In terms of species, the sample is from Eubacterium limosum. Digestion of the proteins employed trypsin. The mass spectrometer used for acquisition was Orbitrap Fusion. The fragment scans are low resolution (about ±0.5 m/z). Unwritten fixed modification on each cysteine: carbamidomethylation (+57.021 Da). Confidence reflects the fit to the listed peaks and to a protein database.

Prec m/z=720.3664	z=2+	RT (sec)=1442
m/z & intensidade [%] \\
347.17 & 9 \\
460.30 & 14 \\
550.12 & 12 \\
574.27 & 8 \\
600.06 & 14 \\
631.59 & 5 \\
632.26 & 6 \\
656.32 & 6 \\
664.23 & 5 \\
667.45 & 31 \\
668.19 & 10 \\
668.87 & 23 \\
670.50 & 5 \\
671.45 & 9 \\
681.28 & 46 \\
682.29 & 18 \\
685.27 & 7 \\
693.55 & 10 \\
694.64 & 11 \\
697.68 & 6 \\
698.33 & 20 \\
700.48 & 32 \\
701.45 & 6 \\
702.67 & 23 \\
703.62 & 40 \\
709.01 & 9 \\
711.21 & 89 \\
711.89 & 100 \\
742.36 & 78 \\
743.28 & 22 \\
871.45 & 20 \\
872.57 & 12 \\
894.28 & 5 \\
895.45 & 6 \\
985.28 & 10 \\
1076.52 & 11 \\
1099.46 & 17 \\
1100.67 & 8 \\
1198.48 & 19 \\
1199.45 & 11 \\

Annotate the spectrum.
{"y3 +GDR": 347.17, "y4 +L": 460.30, "y5 +N": 574.27, "y7 +PA": 742.36, "y8 +E": 871.45, "y10 +NN": 1099.46, "y11 +V": 1198.48, "y11^2": 600.06, "y12^2 +I": 656.32, "b6": 698.33, "b6-NH3": 681.28, "b10-NH3": 1076.52, "precursor-H2O^2": 711.21, "b6-NH3 iso1": 682.29, "y7 iso1": 743.28, "y8 iso1": 872.57, "y11 iso1": 1199.45}

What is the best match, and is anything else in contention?
QIVNNEPANLGDR (prob. 99%)

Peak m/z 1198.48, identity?
The identity of the m/z 1198.48 peak is y11: the last 11 residues (VNNEPANLGDR), charge 1+.